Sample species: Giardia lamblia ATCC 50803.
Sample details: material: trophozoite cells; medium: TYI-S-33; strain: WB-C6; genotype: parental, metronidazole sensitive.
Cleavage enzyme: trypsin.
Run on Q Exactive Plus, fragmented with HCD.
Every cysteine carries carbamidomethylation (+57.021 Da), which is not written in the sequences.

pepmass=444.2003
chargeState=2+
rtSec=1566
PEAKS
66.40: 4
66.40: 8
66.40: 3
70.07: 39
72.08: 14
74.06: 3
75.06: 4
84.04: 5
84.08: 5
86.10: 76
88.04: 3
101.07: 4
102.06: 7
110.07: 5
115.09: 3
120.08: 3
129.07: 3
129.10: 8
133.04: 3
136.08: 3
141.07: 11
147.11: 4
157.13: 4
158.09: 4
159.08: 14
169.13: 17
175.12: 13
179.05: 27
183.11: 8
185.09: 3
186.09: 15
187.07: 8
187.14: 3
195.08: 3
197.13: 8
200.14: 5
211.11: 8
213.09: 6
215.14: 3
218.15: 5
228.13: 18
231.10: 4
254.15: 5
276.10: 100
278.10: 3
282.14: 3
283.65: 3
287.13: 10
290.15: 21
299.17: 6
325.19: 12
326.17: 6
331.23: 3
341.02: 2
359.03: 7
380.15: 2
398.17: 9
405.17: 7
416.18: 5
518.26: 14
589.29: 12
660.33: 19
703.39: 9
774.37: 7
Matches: {"ETGQPVPC": "95%"}
Molecular formula: C36H58N10O14S | Intensity explained: 37% | Cleavages seen: 4 of 7 | Taxon: Giardia intestinalis
Fragment assignments: imm(P) at 70.07; imm(V) at 72.08; imm(T) at 74.06; imm(E-H2O) at 84.04; imm(Q) at 101.07; a1 at 102.06; imm(C(cam)) at 133.04; y1 at 179.05; b2-H2O at 213.09; b2 at 231.10; y2 at 276.10; TGQ internal at 287.13; QPV internal at 325.19; b4-H2O at 398.17; b4 at 416.18